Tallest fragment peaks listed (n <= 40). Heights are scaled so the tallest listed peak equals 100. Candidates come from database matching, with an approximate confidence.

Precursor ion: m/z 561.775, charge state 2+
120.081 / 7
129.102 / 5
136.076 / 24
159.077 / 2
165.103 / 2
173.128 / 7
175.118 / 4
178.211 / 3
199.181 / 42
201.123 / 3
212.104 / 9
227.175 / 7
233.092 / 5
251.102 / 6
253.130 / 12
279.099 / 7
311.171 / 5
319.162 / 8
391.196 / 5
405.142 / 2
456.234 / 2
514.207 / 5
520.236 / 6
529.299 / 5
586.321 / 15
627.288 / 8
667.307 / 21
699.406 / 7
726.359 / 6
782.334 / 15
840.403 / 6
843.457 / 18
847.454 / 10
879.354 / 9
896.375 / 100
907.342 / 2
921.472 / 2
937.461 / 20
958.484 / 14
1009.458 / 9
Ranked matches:
  LINDFESER (0.99)
Formula: C48H75N13O18
Theoretical neutral mass: 1121.5353 Da
Share of listed intensity explained: 51%
Bonds covered: 7 of 8
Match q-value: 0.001
Neutral mass: 1121.535 Da
Order not fixed by the main ion series: S7-E8
Labelled peaks: 175.118 y1 +R; 391.196 y3 +SE; 520.236 y4 +E; 667.307 y5 +F; 782.334 y6 +D; 896.375 y7 +N; 1009.458 y8 +I; 227.175 b2 +LI; 879.354 y7-NH3; 199.181 a2; 120.081 immonium F

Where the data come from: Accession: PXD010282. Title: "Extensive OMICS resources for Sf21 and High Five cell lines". Species in the dataset: Spodoptera frugiperda and Trichoplusia ni. Sample conditions: strain: High Five; material: cells; extract: tryptic peptides, high pH reversed-phase prefractionated; method: MaxQuant Andromeda peak list, HCD FTMS. Proteins were subjected to digestion with trypsin. Note that fragments of known charge are reported as if singly charged.